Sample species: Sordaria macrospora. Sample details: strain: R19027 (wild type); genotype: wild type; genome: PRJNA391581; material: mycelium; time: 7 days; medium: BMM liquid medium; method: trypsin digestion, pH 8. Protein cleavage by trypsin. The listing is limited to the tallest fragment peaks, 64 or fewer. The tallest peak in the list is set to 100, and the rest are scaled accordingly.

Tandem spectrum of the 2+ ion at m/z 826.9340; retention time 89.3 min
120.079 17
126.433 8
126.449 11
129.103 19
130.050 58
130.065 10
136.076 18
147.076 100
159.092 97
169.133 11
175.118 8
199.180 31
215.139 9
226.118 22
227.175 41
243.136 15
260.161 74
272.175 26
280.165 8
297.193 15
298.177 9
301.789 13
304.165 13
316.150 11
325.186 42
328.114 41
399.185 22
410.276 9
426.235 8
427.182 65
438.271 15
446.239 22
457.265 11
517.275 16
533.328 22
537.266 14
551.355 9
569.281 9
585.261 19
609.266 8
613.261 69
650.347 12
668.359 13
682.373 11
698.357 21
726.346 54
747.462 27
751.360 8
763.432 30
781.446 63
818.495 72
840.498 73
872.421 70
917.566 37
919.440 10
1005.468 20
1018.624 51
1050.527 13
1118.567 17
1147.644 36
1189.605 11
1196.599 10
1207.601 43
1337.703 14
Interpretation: LIETPGAVPDDVWLQ [0.99]
Monoisotopic mass: 1651.8457 Da; Error: +4.7 ppm; Share of listed intensity explained: 56%; Bonds covered: 7 of 14; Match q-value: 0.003; From protein: 2-isopropylmalate synthase (SMACR_05453, A0A8S8ZLV2); Measured neutral mass: 1651.853 Da; Order taken from the database: E3-T4, P5-A7, P9-V12
What each peak is: 130.050 -> y1-NH3; 147.076 -> y1; 159.092 -> immonium W; 199.180 -> a2; 226.118 -> internal PGA; 227.175 -> b2; 243.136 -> y2-NH3; 260.161 -> y2; 325.186 -> internal PGAV; 328.114 -> internal PDD; 427.182 -> internal VPDD; 446.239 -> y3; 457.265 -> b4; 537.266 -> internal PGAVPD; 613.261 -> internal PDDVW; 682.373 -> b7; 726.346 -> internal PDDVWL; 763.432 -> b8-H2O; 781.446 -> b8; 872.421 -> y7; 1189.605 -> b12-H2O; 1196.599 -> y11; 1207.601 -> b12